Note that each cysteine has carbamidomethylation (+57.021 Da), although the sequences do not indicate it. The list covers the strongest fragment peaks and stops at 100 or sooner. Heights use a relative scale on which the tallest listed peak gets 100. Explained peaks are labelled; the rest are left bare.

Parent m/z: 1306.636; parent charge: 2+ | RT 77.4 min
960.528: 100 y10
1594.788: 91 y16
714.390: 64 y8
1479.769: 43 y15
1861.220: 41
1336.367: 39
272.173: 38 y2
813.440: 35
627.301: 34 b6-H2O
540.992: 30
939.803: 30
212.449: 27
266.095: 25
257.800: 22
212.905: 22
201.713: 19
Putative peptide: SVTIDELMEDGYEAVFVGSGAGLPR 60%

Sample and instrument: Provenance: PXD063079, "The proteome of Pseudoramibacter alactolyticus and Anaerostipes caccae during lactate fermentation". Species listed for the study: Anaerostipes caccae and Pseudoramibacter alactolyticus. The sample: material: cells; time: mid-exponential phase. Digested with trypsin. MS instrument: Q Exactive | fragmentation: HCD.